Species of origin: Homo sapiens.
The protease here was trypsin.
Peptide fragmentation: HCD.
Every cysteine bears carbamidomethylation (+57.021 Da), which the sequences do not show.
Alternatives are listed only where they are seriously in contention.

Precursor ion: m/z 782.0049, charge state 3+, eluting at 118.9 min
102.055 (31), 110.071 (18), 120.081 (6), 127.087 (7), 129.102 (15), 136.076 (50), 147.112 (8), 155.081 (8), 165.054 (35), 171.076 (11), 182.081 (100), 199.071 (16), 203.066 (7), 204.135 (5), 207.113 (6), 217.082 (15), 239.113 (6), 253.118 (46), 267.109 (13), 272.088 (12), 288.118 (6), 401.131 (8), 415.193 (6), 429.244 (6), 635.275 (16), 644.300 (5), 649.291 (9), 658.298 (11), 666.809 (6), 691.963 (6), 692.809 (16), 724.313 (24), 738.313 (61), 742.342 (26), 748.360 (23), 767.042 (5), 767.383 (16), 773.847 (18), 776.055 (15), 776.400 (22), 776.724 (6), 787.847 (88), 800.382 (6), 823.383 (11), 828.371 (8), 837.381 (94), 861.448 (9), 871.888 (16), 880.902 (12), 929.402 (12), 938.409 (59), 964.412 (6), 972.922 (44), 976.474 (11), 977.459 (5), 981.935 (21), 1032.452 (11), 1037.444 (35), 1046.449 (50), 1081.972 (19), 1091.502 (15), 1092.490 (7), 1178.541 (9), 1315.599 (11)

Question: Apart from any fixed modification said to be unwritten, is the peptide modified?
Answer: The answer is no.

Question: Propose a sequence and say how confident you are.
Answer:
1. REEGYILDDSHCVVSDSEAY: high, 99%

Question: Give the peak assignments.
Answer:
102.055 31 imm(E)
110.071 18 imm(H)
120.081 6 unknown
127.087 7 unknown
129.102 15 unknown
136.076 50 imm(Y)
147.112 8 unknown
155.081 8 unknown
165.054 35 unknown
171.076 11 unknown
182.081 100 y(1)
199.071 16 int SE-18
203.066 7 int DS
204.135 5 unknown
207.113 6 unknown
217.082 15 int SE
239.113 6 unknown
253.118 46 y(2)
267.109 13 unknown
272.088 12 unknown
288.118 6 int SEA
401.131 8 unknown
415.193 6 b(3)
429.244 6 unknown
635.275 16 b(5)
644.300 5 unknown
649.291 9 b(11)-18^2+
658.298 11 b(11)^2+
666.809 6 unknown
691.963 6 unknown
692.809 16 unknown
724.313 24 unknown
738.313 61 b(12)^2+
742.342 26 unknown
748.360 23 b(6)
767.042 5 unknown
767.383 16 unknown
773.847 18 unknown
776.055 15 unknown
776.400 22 unknown
776.724 6 unknown
787.847 88 b(13)^2+
800.382 6 unknown
823.383 11 unknown
828.371 8 b(14)-18^2+
837.381 94 b(14)^2+
861.448 9 b(7)
871.888 16 b(15)-18^2+
880.902 12 b(15)^2+
929.402 12 b(16)-18^2+
938.409 59 b(16)^2+
964.412 6 unknown
972.922 44 b(17)-18^2+
976.474 11 b(8)
977.459 5 unknown
981.935 21 b(17)^2+
1032.452 11 unknown
1037.444 35 b(18)-18^2+
1046.449 50 b(18)^2+
1081.972 19 b(19)^2+
1091.502 15 b(9)
1092.490 7 unknown
1178.541 9 b(10)
1315.599 11 b(11)

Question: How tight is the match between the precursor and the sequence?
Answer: Calc. m/z 782.0060, error -1.4 ppm.

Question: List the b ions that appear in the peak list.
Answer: b3, b5, b6, b7, b8, b9, b10, b11, b12, b13, b14, b15, b16, b17, b18 and b19.

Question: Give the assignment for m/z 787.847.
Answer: Ion: b(13)^2+. m/z: 787.847. Corresponds to the first 13 residues (REEGYILDDSHCV), charge 2+.